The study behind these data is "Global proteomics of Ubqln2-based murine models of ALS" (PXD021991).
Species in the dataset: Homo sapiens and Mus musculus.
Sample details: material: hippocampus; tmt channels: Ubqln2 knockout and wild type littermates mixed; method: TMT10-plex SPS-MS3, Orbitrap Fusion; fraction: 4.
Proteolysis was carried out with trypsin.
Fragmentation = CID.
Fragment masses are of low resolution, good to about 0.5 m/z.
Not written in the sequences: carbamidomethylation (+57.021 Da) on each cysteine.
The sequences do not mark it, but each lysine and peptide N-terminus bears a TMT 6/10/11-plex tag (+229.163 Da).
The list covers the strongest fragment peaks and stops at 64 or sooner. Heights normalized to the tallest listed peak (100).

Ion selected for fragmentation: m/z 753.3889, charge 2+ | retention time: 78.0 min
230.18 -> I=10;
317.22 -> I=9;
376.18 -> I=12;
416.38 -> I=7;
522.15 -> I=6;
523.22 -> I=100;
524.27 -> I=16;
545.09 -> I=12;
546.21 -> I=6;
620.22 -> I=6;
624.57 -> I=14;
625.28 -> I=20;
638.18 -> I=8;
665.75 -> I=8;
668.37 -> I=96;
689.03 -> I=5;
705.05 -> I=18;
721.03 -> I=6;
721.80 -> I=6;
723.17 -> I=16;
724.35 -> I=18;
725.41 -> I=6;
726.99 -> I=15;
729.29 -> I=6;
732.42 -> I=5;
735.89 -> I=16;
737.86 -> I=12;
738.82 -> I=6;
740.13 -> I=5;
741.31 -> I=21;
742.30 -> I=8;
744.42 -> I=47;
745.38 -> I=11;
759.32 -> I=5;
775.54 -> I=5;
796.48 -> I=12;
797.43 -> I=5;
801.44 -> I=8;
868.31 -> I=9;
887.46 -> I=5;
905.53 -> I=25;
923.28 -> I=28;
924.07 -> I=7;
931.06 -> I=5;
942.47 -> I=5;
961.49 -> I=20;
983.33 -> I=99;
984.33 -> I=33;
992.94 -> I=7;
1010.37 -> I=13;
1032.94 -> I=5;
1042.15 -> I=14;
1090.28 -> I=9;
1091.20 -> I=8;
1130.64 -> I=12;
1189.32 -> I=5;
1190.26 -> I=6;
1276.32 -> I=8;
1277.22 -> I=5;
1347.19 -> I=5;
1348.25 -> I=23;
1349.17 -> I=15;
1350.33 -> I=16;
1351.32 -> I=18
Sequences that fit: {"SVECYDFK": "firm"}
Precursor mass error: -0.3 ppm | Backbone bonds with an ion: 7 of 7 | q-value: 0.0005 | Measured neutral mass: 1504.763 Da
Peak assignments: 317.22 (b1), 376.18 (y1), 416.38 (b2), 523.22 (y2), 524.27 (y2 isotope), 545.09 (b3), 546.21 (b3 isotope), 620.22 (y3-H2O), 638.18 (y3), 705.05 (b4), 744.42 (prec-H2O(2+)), 801.44 (y4), 868.31 (b5), 961.49 (y5), 983.33 (b6), 984.33 (b6 isotope), 1090.28 (y6), 1091.20 (y6 isotope), 1130.64 (b7), 1189.32 (y7)